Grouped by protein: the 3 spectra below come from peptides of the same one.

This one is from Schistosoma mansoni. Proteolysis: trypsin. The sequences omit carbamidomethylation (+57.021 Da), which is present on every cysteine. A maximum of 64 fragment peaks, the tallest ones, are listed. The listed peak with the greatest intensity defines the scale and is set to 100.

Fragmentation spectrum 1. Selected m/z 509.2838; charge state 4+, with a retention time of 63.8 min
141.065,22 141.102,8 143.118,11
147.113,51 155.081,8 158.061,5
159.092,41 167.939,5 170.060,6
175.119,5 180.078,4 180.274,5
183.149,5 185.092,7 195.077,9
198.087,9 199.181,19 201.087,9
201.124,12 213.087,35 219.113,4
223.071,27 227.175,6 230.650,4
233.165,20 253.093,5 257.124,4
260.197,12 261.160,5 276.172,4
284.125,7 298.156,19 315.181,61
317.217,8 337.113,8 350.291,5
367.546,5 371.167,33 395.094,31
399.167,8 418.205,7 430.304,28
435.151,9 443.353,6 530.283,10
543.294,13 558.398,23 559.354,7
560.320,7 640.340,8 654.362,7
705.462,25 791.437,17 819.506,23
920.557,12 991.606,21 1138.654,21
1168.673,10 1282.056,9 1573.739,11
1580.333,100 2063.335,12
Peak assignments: 147.113 (y(1)) | 159.092 (Imm-W) | 257.124 (b(3)) | 260.197 (y(2)) | 284.125 (int. APD) | 399.167 (int. PDW) | 430.304 (y(4)) | 543.294 (int. DWKL) | 558.398 (y(5)) | 705.462 (y(6)) | 819.506 (y(7)) | 920.557 (y(8)) | 991.606 (y(9)) | 1138.654 (y(10))
Putative IDs:
  NAAPDWKLFATNFKGIIK (confidence 99%)

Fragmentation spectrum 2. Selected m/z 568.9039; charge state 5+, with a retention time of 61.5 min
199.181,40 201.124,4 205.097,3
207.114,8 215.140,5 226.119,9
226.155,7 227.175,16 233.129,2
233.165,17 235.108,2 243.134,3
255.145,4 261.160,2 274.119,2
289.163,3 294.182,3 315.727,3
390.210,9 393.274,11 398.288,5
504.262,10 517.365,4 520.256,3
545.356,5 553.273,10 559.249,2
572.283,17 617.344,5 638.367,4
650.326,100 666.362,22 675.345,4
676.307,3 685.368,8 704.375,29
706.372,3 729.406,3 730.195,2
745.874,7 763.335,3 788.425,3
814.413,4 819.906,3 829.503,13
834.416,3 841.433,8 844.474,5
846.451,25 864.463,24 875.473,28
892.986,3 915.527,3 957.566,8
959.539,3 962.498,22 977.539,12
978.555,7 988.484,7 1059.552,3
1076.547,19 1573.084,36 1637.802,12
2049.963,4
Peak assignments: 199.181 (int. IL-CO) | 205.097 (int. GF) | 207.114 (a(2)) | 215.140 (int. TI) | 226.155 (int. PK) | 227.175 (int. IL) | 233.165 (int. IF-CO) | 235.108 (b(2)) | 261.160 (int. IF) | 289.163 (y(3)) | 390.210 (y(4)) | 553.273 (y(5)) | 638.367 (a(6)) | 650.326 (y(6)) | 666.362 (b(6)) | 745.874 (y(14)++) | 846.451 (b(8)-H2O) | 864.463 (b(8)) | 875.473 (y(8)) | 959.539 (b(9)-H2O) | 962.498 (y(9)) | 977.539 (b(9)) | 1076.547 (y(10)) | 1637.802 (y(15))
Putative IDs:
  FSVKGFPTILIFGDNKNSPKPYTGGR (confidence 90%)

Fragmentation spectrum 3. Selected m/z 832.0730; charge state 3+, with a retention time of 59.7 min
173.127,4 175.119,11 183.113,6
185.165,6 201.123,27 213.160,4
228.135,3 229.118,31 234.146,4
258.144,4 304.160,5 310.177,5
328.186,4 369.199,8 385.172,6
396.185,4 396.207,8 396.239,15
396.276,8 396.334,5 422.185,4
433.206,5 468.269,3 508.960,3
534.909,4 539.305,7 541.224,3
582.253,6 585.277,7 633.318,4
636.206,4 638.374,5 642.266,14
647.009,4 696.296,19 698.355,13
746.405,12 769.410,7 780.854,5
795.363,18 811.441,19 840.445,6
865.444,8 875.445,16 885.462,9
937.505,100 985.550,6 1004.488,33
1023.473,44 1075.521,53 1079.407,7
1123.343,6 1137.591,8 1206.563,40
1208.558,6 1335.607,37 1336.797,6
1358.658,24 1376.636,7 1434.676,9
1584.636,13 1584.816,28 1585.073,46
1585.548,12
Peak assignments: 175.119 (y(1)) | 228.135 (int. IGG) | 328.186 (int. VLD) | 369.199 (y(3)) | 468.269 (y(4)) | 539.305 (y(5)) | 582.253 (b(5)) | 638.374 (y(6)) | 696.296 (b(6)) | 769.410 (y(7)) | 795.363 (b(7)) | 840.445 (y(8)) | 937.505 (y(9)) | 1023.473 (b(9)) | 1358.658 (y(14)) | 1376.636 (b(14)-H2O)
Putative IDs:
  HSDLENVLDIGGSGYPAMVAVHGR (confidence 99%)

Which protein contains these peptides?
protein disulfide-isomerase (A0A3Q0KSZ2).

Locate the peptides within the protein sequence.
NAAPDWKLFATNFKGIIK (56-73), FSVKGFPTILIFGDNKNSPKPYTGGR (89-114), HSDLENVLDIGGSGYPAMVAVHGR (327-350).

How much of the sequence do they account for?
covered=68; length=417 residues; coverage=16%